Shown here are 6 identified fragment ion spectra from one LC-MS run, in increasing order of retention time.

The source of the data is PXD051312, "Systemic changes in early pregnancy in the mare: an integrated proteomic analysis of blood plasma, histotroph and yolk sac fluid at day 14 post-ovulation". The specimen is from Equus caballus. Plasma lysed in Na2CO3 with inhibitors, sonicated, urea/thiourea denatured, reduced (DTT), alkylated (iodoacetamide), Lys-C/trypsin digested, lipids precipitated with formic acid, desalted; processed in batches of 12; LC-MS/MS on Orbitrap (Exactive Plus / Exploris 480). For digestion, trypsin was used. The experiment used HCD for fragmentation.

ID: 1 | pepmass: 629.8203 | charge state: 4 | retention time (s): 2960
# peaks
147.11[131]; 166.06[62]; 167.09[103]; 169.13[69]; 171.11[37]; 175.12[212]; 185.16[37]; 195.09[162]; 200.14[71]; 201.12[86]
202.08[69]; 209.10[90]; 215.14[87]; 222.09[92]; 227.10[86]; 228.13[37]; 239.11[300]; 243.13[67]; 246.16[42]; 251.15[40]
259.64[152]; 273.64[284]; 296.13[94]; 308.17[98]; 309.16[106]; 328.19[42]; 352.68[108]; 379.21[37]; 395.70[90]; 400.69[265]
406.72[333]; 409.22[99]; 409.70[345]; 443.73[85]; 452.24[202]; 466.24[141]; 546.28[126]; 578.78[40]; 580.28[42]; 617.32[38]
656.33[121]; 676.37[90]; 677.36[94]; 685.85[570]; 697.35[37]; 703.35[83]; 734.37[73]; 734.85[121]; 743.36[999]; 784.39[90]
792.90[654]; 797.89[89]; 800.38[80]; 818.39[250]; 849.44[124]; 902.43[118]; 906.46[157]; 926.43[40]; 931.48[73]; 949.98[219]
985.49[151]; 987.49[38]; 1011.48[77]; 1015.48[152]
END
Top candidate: THGIHASNIVDLTQTDRC(+57.02)LHAR picked at isotope +1
Match probability: 0.99
Intensity explained: 79%
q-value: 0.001
Observed mass: 2515.252 Da (M+1 peak)
Peaks accounted for: {"internal-HG-CO": 167.09, "internal-GI": 171.11, "y1": 175.12, "internal-HG": 195.09, "internal-NI-CO": 200.14, "internal-SN": 202.08, "internal-HA": 209.10, "internal-LT": 215.14, "internal-NI": 228.13, "b2": 239.11, "y2": 246.16, "internal-IH": 251.15, "b5++": 273.64, "b3": 296.13, "internal-HGI": 308.17, "b6++": 309.16, "internal-IVD": 328.19, "b7++": 352.68, "internal-GIHA": 379.21, "b8-H2O++": 400.69, "y6++": 406.72, "b4": 409.22, "b8++": 409.70, "b9++": 466.24, "b5": 546.28, "y9++": 578.78, "b6": 617.32, "y5": 656.33, "y11++": 685.85, "y12-H2O++": 734.37, "y12-NH3++": 734.85, "y12++": 743.36, "y13-NH3++": 784.39, "y13++": 792.90, "b8-H2O": 800.38, "b8": 818.39, "y14++": 849.44, "y15++": 906.46, "b9": 931.48, "y16++": 949.98, "y17++": 985.49, "y8-NH3": 1011.48}

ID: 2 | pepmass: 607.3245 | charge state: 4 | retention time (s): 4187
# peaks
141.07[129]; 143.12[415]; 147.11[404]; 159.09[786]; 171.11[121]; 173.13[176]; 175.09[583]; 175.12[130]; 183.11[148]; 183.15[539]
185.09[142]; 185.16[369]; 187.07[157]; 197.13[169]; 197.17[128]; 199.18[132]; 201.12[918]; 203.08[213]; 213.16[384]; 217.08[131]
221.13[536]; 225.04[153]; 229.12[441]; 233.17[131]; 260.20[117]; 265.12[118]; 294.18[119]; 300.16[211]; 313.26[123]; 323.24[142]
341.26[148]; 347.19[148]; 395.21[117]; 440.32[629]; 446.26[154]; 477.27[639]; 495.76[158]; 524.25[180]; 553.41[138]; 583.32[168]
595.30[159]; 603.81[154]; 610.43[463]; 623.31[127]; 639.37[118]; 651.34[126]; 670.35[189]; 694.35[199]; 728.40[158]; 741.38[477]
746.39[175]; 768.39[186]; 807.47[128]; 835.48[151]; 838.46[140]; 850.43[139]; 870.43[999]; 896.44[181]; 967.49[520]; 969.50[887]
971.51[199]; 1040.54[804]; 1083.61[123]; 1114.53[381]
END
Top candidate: KVLVIGMGNSGTDIAVEASHVAEK picked at isotope +1
Match probability: 0.98
Intensity explained: 35%
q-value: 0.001
Observed mass: 2425.269 Da (M+1 peak)
Peaks accounted for: {"y1": 147.11, "internal-DIA": 300.16, "a3": 313.26, "b3-H2O": 323.24, "b3": 341.26, "y3": 347.19, "internal-ASHV": 395.21, "b4": 440.32, "y4": 446.26, "b5": 553.41, "y5": 583.32, "b6": 610.43, "y6": 670.35, "y7": 741.38, "y8": 870.43, "y9": 969.50, "y10": 1040.54}

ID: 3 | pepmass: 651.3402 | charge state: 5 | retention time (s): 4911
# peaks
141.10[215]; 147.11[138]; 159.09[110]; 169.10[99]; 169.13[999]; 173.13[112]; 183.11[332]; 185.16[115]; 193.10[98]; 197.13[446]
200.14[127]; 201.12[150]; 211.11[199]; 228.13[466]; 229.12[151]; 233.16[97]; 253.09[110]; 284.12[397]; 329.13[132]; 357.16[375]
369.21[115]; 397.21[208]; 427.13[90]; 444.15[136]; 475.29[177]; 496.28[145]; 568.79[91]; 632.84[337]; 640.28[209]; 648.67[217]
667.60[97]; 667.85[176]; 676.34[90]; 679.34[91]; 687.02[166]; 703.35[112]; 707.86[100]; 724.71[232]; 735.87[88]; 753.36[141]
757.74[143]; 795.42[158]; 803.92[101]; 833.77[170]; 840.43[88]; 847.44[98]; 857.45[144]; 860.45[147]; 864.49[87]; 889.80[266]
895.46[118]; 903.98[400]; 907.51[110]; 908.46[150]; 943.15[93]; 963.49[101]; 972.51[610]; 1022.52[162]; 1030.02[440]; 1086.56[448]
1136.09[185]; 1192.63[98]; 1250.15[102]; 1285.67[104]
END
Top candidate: INPVC(+57.02)PADLVIDHSIQVDFNRRTDSLQK picked at isotope +2
Match probability: 0.99
Intensity explained: 81%
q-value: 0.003
Observed mass: 3251.665 Da (M+2 peak)
Peaks accounted for: {"internal-PA-CO": 141.10, "y1": 147.11, "internal-PA": 169.10, "internal-PV-CO": 169.13, "internal-SI-CO": 173.13, "internal-SI-H2O": 183.11, "internal-PV": 197.13, "a2": 200.14, "internal-SI": 201.12, "b2-NH3": 211.11, "b2": 228.13, "internal-DL": 229.12, "internal-DH": 253.09, "internal-PAD": 284.12, "internal-C(+57.02)PA": 329.13, "internal-PVC(+57.02)": 357.16, "internal-PADL": 397.21, "internal-C(+57.02)PAD": 444.15, "y4": 475.29, "internal-PADLV": 496.28, "y10++": 632.84, "internal-PVC(+57.02)PAD": 640.28, "y16+++": 648.67, "y17+++": 687.02, "y18+++": 724.71, "y19+++": 757.74, "y20+++": 795.42, "y13++": 803.92, "y21+++": 833.77, "y22+++": 857.45, "y14++": 860.45, "y23+++": 889.80, "y15-NH3++": 895.46, "y15++": 903.98, "y24+++": 943.15, "y16-H2O++": 963.49, "y16++": 972.51, "y17++": 1030.02, "y18++": 1086.56, "y19++": 1136.09, "b11": 1192.63, "y21++": 1250.15, "y22++": 1285.67}

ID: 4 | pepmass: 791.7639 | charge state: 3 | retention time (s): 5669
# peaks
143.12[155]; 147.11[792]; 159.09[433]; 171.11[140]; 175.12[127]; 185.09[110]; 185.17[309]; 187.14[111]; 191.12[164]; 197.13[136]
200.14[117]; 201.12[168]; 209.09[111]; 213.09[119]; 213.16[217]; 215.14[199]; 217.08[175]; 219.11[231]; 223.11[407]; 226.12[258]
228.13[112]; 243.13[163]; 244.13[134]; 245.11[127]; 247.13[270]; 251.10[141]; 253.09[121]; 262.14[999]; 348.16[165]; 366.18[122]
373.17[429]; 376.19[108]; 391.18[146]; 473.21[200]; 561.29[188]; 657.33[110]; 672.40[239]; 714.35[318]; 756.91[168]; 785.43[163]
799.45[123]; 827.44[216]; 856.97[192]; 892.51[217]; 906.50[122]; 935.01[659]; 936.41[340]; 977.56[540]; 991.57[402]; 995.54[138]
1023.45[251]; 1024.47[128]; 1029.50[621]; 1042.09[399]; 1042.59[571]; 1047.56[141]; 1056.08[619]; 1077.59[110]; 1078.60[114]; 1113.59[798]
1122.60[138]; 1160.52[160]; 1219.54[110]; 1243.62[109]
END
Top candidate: SNRDALGISDTLIRLSVGLEDK picked at isotope +1
Match probability: 0.99
Intensity explained: 57%
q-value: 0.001
Observed mass: 2372.270 Da (M+1 peak)
Peaks accounted for: {"internal-LG-CO": 143.12, "y1": 147.11, "internal-LG": 171.11, "internal-TL-CO": 187.14, "internal-TL-H2O": 197.13, "internal-IS": 201.12, "internal-TL": 215.14, "internal-DT": 217.08, "internal-LE": 243.13, "y2-H2O": 244.13, "y2-NH3": 245.11, "y2": 262.14, "y3-H2O": 373.17, "y3": 391.18, "b4": 473.21, "y5": 561.29, "b6": 657.33, "y12++": 672.40, "b7": 714.35, "b14++": 756.91, "parent-H2O+++": 785.43, "b8": 827.44, "b16++": 856.97, "b17++": 906.50, "b18++": 935.01, "b19++": 991.57, "b10": 1029.50, "b20-NH3++": 1047.56, "b20++": 1056.08, "y20-NH3++": 1077.59, "b21++": 1113.59, "b12": 1243.62}

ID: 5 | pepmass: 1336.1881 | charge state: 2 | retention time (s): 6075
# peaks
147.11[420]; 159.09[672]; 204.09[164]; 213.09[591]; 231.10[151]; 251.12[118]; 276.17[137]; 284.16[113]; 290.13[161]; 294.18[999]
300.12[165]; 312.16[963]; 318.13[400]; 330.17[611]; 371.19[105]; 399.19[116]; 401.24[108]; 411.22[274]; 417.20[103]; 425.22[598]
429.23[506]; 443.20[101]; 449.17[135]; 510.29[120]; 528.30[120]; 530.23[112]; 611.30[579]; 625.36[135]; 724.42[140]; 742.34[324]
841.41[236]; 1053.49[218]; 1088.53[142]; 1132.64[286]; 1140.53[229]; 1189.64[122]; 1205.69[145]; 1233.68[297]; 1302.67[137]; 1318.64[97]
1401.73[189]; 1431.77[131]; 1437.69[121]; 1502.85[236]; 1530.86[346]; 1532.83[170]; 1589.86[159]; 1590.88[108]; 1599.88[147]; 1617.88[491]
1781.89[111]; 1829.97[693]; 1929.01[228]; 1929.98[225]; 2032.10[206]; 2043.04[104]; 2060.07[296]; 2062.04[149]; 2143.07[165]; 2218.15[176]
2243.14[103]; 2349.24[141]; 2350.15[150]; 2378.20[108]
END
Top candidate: ETVVVTLFSRTPTVSPDVMWMFK picked at isotope +1
Match probability: 0.99
Intensity explained: 81%
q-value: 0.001
Observed mass: 2670.362 Da (M+1 peak)
Peaks accounted for: {"y1": 147.11, "imm. W": 159.09, "b2-H2O": 213.09, "b2": 231.10, "y2-H2O": 276.17, "internal-VSP": 284.16, "internal-MW-CO": 290.13, "y2": 294.18, "internal-SPD": 300.12, "b3-H2O": 312.16, "internal-MW": 318.13, "b3": 330.17, "internal-VSPD": 399.19, "a4": 401.24, "b4-H2O": 411.22, "internal-VMW": 417.20, "y3": 425.22, "b4": 429.23, "internal-PDVM": 443.20, "internal-MWM": 449.17, "b5-H2O": 510.29, "b5": 528.30, "y4": 611.30, "b7-H2O": 724.42, "y5": 742.34, "y6": 841.41, "y8": 1053.49, "b10": 1132.64, "y9": 1140.53, "a11": 1205.69, "b11": 1233.68, "b13": 1431.77, "y12": 1437.69, "a14": 1502.85, "b14": 1530.86, "b15-H2O": 1599.88, "b15": 1617.88, "y15": 1781.89, "b17": 1829.97, "b18": 1929.01, "b19-NH3": 2043.04, "b19": 2060.07, "y18": 2143.07}

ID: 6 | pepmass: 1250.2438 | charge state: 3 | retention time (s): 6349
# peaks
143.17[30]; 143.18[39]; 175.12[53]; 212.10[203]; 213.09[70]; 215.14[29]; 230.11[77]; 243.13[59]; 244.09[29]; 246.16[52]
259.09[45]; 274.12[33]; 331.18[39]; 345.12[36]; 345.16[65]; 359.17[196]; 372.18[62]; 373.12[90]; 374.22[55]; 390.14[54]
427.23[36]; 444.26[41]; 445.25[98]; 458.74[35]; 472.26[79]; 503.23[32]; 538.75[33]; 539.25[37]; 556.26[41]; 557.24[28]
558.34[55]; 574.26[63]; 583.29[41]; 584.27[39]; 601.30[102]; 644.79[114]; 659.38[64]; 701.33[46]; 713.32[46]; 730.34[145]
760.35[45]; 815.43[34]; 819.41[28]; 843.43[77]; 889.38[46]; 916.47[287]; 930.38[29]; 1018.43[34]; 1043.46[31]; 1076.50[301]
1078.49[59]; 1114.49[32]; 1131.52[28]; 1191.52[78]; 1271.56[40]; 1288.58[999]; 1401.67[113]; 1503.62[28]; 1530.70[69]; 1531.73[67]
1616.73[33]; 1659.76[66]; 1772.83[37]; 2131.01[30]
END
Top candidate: TQC(+57.02)LAWEELEDQLPNFLEELPDC(+57.02)PC(+57.02)TLAQAR picked at isotope +2
Match probability: 0.98
Intensity explained: 87%
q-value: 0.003
Observed mass: 3747.710 Da (M+2 peak)
Peaks accounted for: {"y1": 175.12, "b2-H2O": 212.10, "b2-NH3": 213.09, "internal-TL": 215.14, "b2": 230.11, "internal-EL": 243.13, "internal-DQ": 244.09, "y2": 246.16, "internal-EE": 259.09, "internal-C(+57.02)L": 274.12, "internal-C(+57.02)LA": 345.16, "internal-PNF": 359.17, "internal-EEL": 372.18, "b3-NH3": 373.12, "y3": 374.22, "b3": 390.14, "y4": 445.25, "y8++": 458.74, "internal-LPNF": 472.26, "b4": 503.23, "y9++": 538.75, "b5-H2O": 556.26, "b5-NH3": 557.24, "y5": 558.34, "b5": 574.26, "internal-PNFLE": 601.30, "y11++": 644.79, "y6": 659.38, "y12++": 701.33, "internal-PNFLEE": 730.34, "b6": 760.35, "y7": 819.41, "b7": 889.38, "y8": 916.47, "b8": 1018.43, "y9": 1076.50, "b9-NH3": 1114.49, "b9": 1131.52, "y10": 1191.52, "y11-NH3": 1271.56, "y11": 1288.58, "y12": 1401.67, "b12": 1503.62, "y13": 1530.70, "b13": 1616.73, "y14": 1659.76, "y15": 1772.83, "y18": 2131.01}